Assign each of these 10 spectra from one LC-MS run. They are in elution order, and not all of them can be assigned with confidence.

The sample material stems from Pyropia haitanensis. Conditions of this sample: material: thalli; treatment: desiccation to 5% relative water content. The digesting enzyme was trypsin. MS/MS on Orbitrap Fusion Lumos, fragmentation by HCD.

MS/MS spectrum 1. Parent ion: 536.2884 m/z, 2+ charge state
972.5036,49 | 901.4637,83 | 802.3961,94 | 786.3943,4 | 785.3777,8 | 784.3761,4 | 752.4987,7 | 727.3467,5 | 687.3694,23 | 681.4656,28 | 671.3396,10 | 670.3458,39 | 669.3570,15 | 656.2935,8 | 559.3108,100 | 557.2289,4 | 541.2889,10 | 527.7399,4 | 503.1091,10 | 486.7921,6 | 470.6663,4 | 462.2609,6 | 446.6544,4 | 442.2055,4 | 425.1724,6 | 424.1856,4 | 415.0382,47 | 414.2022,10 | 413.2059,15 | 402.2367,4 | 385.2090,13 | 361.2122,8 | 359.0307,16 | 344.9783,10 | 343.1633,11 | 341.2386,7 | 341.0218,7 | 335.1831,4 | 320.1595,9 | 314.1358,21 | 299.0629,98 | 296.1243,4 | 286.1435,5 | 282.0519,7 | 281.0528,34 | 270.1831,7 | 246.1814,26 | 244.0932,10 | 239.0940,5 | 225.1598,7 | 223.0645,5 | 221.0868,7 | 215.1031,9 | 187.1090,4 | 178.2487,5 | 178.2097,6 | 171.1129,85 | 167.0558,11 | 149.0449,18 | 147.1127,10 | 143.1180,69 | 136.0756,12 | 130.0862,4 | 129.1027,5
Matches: {"VAVDQPTDVK": 0.99}
Fragment matches:
147.1127 → y1
246.1814 → y2
361.2122 → y3
462.2609 → y4
559.3108 → y5
687.3694 → y6
802.3961 → y7
901.4637 → y8
972.5036 → y9
171.1129 → b2
270.1831 → b3
385.2090 → b4
129.1027 → y1-H2O
130.0862 → y1-NH3
669.3570 → y6-H2O
670.3458 → y6-NH3
335.1831 → y6-H2O^2
784.3761 → y7-H2O
785.3777 → y7-NH3
143.1180 → a2
187.1090 → internal-VD-CO
215.1031 → internal-VD
244.0932 → internal-DQ
296.1243 → internal-PTD-H2O
314.1358 → internal-PTD
343.1633 → internal-VDQ
413.2059 → internal-PTDV
414.2022 → internal-AVDQ

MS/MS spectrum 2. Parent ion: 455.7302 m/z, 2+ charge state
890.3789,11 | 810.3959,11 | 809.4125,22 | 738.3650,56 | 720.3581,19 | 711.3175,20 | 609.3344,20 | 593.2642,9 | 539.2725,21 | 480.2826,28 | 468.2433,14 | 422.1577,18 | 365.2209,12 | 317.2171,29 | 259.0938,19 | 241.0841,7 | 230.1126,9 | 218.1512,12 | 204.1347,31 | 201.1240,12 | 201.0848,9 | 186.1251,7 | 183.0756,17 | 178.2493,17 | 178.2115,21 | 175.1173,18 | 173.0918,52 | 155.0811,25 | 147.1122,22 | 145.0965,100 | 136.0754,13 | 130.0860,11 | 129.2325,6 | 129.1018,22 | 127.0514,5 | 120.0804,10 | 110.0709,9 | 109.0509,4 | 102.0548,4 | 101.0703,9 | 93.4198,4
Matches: {"TAEEYLGK": 0.99}
Fragment matches:
147.1122 → y1
204.1347 → y2
317.2171 → y3
480.2826 → y4
609.3344 → y5
738.3650 → y6
809.4125 → y7
173.0918 → b2
129.1018 → y1-H2O
130.0860 → y1-NH3
186.1251 → y2-H2O
720.3581 → y6-H2O
155.0811 → b2-H2O
145.0965 → a2
183.0756 → internal-AE-H2O
201.0848 → internal-AE
241.0841 → internal-EE-H2O
259.0938 → internal-EE
422.1577 → internal-EEY
102.0548 → E immonium
136.0754 → Y immonium

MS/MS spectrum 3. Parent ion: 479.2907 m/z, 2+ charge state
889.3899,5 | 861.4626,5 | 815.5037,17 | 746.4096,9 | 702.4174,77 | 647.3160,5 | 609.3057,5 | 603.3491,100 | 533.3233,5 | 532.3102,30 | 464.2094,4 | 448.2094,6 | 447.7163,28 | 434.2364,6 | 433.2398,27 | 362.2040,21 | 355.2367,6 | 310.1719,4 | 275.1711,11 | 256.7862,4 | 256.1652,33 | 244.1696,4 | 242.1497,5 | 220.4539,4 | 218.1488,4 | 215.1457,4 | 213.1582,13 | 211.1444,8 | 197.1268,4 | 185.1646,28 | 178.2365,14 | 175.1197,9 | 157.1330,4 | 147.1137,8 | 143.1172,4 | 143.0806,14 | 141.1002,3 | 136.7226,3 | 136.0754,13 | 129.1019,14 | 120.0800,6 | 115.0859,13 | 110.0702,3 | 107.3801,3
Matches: {"AAIVAVASGAK": 0.99}
Fragment matches:
147.1137 → y1
218.1488 → y2
275.1711 → y3
362.2040 → y4
433.2398 → y5
532.3102 → y6
603.3491 → y7
702.4174 → y8
815.5037 → y9
143.0806 → b2
256.1652 → b3
355.2367 → b4
129.1019 → y1-H2O
115.0859 → a2
185.1646 → internal-IV-CO
213.1582 → internal-IV
242.1497 → internal-AVA

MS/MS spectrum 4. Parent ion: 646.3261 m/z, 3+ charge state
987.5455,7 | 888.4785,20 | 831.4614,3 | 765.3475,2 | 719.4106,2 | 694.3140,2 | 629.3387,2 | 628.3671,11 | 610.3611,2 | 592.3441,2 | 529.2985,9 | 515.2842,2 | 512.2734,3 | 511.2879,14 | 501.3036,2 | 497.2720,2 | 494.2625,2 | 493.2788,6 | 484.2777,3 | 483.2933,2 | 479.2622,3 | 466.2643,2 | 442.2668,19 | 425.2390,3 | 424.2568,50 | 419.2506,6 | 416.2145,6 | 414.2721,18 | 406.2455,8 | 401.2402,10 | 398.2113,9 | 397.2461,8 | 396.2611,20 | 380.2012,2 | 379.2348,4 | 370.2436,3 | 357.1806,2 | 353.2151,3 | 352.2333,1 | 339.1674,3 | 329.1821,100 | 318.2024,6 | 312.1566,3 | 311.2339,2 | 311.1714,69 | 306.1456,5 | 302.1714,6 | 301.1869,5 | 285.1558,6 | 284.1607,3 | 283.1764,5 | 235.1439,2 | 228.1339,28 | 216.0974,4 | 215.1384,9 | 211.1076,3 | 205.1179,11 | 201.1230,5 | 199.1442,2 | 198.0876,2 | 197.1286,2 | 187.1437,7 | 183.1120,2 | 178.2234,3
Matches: {"VVVTTTPSTASQAFEGADR": 0.60, "something unlisted": 0.40}
Fragment matches:
694.3140 → y6
765.3475 → y7
199.1442 → b2
Looks chimeric with: AAYVGGSDLQALK (2+, m/z 646.85): b3 306.1456, y8 831.4614, y9 888.4785, y10 987.5455

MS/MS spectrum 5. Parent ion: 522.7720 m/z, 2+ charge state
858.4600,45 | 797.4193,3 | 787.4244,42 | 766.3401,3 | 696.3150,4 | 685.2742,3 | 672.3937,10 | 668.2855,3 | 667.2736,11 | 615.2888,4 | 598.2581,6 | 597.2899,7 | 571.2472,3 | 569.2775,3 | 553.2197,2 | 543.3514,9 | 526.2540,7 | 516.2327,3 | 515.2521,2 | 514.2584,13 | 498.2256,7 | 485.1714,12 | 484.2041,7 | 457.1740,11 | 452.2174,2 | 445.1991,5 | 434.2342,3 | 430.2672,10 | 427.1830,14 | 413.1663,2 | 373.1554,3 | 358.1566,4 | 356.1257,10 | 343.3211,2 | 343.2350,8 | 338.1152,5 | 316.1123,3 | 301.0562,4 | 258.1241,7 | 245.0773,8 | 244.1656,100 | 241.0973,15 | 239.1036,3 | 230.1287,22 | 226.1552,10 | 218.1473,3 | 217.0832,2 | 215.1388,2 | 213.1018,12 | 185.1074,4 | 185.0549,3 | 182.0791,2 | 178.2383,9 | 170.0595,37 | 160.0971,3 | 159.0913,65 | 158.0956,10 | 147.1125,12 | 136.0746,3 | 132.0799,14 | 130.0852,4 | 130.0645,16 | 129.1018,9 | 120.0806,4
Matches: {"WADELSVPK": 0.99}
Fragment matches:
147.1125 → y1
244.1656 → y2
343.2350 → y3
430.2672 → y4
543.3514 → y5
672.3937 → y6
787.4244 → y7
858.4600 → y8
258.1241 → b2
373.1554 → b3
129.1018 → y1-H2O
130.0852 → y1-NH3
226.1552 → y2-H2O
230.1287 → a2
514.2584 → p-NH3^2
217.0832 → internal-DE-CO
245.0773 → internal-DE
316.1123 → internal-ADE
159.0913 → W immonium

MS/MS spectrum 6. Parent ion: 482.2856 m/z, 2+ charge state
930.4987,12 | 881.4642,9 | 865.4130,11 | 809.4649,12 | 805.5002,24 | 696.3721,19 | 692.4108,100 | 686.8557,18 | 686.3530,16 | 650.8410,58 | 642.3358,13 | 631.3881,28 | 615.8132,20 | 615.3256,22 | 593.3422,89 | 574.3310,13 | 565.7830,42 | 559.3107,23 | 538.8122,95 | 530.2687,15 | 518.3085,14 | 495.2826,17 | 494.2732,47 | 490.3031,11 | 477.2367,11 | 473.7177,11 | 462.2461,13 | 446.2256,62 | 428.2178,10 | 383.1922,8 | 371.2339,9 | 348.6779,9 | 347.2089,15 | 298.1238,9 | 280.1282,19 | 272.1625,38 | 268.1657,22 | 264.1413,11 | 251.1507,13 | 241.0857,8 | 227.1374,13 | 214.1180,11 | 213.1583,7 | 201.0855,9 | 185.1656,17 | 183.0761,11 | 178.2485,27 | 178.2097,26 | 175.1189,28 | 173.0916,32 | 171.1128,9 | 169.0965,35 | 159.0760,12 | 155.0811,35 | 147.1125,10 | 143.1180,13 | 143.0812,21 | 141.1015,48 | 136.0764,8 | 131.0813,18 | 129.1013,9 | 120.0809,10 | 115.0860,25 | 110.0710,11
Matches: {"SAIVVFATR": 0.99}
Fragment matches:
175.1189 → y1
347.2089 → y3
494.2732 → y4
593.3422 → y5
692.4108 → y6
805.5002 → y7
159.0760 → b2
272.1625 → b3
371.2339 → b4
477.2367 → y4-NH3
131.0813 → a2
120.0809 → F immonium

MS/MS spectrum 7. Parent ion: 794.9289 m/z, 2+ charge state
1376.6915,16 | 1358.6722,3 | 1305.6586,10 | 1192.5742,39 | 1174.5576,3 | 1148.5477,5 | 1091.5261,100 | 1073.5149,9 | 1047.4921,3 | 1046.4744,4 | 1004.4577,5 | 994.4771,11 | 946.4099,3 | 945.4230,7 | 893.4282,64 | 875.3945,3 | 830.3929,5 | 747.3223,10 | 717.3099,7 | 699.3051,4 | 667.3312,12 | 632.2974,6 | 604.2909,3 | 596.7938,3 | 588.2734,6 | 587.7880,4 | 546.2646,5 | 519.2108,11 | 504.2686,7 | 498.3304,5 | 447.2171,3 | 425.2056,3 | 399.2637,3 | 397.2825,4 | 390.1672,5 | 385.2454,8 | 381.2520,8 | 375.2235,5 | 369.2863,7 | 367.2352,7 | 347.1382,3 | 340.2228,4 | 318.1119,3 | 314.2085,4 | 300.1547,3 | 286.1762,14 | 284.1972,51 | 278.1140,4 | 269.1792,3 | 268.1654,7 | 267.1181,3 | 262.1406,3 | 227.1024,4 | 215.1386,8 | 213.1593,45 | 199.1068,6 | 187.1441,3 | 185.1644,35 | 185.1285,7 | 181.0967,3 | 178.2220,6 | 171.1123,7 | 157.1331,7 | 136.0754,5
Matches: {"LVALTPTPEYELDK": 0.99}
Fragment matches:
262.1406 → y2
375.2235 → y3
504.2686 → y4
667.3312 → y5
893.4282 → y7
447.2171 → y7^2
994.4771 → y8
1091.5261 → y9
546.2646 → y9^2
1192.5742 → y10
596.7938 → y10^2
1305.6586 → y11
1376.6915 → y12
213.1593 → b2
284.1972 → b3
397.2825 → b4
498.3304 → b5
1073.5149 → y9-H2O
1174.5576 → y10-H2O
587.7880 → y10-H2O^2
588.2734 → y10-NH3^2
185.1644 → a2
369.2863 → a4
157.1331 → internal-AL-CO
171.1123 → internal-VA
181.0967 → internal-TP-H2O
185.1285 → internal-AL
187.1441 → internal-LT-CO
199.1068 → internal-TP
215.1386 → internal-LT
227.1024 → internal-PE
268.1654 → internal-ALT-H2O
286.1762 → internal-ALT
300.1547 → internal-TPT
385.2454 → internal-VALT
390.1672 → internal-PEY
425.2056 → internal-PTPE
519.2108 → internal-PEYE
632.2974 → internal-PEYEL
717.3099 → internal-PTPEYE
747.3223 → internal-PEYELD
136.0754 → Y immonium

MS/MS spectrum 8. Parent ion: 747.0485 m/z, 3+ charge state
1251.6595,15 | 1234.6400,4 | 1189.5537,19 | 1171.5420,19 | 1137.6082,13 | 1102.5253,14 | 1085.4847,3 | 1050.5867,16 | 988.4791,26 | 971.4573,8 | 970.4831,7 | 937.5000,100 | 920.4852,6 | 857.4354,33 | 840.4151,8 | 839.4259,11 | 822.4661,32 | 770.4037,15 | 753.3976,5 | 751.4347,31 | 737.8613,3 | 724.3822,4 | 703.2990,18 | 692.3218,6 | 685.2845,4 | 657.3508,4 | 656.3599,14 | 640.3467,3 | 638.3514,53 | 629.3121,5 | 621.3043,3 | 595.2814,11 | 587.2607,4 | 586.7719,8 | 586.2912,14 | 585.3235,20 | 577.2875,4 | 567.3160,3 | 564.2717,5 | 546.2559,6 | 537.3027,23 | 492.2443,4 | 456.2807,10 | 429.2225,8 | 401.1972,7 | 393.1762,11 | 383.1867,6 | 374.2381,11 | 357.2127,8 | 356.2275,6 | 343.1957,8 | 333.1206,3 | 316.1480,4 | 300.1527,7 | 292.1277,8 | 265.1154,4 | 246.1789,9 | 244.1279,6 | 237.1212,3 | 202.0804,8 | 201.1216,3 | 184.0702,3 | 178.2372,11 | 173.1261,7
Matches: {"KDVLEANSMNSIDAITYQVK": 0.99}
Fragment matches:
246.1789 → y2
374.2381 → y3
537.3027 → y4
638.3514 → y5
751.4347 → y6
822.4661 → y7
937.5000 → y8
1050.5867 → y9
1137.6082 → y10
1251.6595 → y11
244.1279 → b2
343.1957 → b3
456.2807 → b4
585.3235 → b5
656.3599 → b6
770.4037 → b7
857.4354 → b8
429.2225 → b8^2
988.4791 → b9
1102.5253 → b10
1189.5537 → b11
595.2814 → b11^2
356.2275 → y3-H2O
357.2127 → y3-NH3
920.4852 → y8-NH3
1234.6400 → y11-NH3
567.3160 → b5-H2O
839.4259 → b8-H2O
840.4151 → b8-NH3
971.4573 → b9-NH3
1085.4847 → b10-NH3
1171.5420 → b11-H2O
586.7719 → b11-NH3^2
184.0702 → internal-NS-H2O
201.1216 → internal-SI
202.0804 → internal-NS
292.1277 → internal-YQ
300.1527 → internal-IDA
316.1480 → internal-SID
333.1206 → internal-NSM
393.1762 → internal-TYQ
492.2443 → internal-TYQV

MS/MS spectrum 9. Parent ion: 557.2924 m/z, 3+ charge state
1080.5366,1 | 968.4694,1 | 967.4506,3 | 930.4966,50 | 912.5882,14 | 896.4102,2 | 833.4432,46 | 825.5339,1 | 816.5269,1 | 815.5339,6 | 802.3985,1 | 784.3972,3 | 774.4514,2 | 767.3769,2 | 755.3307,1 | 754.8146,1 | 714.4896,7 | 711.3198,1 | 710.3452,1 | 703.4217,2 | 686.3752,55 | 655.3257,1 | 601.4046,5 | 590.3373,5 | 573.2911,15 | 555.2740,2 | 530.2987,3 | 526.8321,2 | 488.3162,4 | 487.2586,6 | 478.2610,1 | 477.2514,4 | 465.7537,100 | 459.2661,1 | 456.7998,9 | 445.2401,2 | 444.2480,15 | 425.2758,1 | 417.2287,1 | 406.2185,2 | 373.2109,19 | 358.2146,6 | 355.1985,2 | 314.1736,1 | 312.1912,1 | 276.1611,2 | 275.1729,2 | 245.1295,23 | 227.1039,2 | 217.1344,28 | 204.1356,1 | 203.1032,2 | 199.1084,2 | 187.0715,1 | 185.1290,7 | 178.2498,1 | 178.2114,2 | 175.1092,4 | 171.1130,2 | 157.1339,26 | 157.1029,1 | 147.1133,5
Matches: {"AHTLSAEGEALIAMAGK": 0.90}
Fragment matches:
147.1133 → y1
204.1356 → y2
275.1729 → y3
406.2185 → y4
477.2514 → y5
590.3373 → y6
703.4217 → y7
774.4514 → y8
710.3452 → b7
767.3769 → b8
896.4102 → b9
967.4506 → b10
1080.5366 → b11

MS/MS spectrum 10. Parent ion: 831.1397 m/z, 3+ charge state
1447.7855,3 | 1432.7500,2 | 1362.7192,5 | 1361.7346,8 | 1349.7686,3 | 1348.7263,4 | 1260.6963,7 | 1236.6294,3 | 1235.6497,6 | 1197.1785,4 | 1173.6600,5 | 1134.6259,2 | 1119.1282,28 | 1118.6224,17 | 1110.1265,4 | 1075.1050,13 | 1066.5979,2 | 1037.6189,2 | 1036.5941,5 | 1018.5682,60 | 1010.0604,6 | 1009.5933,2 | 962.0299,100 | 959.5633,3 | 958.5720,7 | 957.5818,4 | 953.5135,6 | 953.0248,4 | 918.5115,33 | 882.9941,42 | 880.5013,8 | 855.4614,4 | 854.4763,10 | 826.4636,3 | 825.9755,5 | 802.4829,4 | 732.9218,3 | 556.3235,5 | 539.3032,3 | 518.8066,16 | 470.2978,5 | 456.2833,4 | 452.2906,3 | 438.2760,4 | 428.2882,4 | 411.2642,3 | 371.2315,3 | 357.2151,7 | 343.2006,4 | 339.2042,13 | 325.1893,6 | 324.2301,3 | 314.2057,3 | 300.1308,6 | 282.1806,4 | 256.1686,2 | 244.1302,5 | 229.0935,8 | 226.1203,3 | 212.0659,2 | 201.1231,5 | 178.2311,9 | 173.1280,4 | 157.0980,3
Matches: {"VGVSLLSAGGSVVLTDRPVQPLNGR": 0.99}
Fragment matches:
556.3235 → y5
880.5013 → y8
1036.5941 → y9
518.8066 → y9^2
732.9218 → y13^2
825.9755 → y15^2
854.4763 → y16^2
882.9941 → y17^2
918.5115 → y18^2
962.0299 → y19^2
1018.5682 → y20^2
1075.1050 → y21^2
1118.6224 → y22^2
157.0980 → b2
256.1686 → b3
343.2006 → b4
456.2833 → b5
539.3032 → y5-NH3
1235.6497 → y11-NH3
1348.7263 → y12-NH3
1447.7855 → y13-NH3
953.0248 → y19-H2O^2
953.5135 → y19-NH3^2
1010.0604 → y20-NH3^2
1066.5979 → y21-NH3^2
1110.1265 → y22-NH3^2
325.1893 → b4-H2O
438.2760 → b5-H2O
428.2882 → a5
173.1280 → internal-SL-CO
201.1231 → internal-SL
226.1203 → internal-QP
244.1302 → internal-GVS
339.2042 → internal-QPL
357.2151 → internal-GVSL
1119.1282 → y22^2 isotope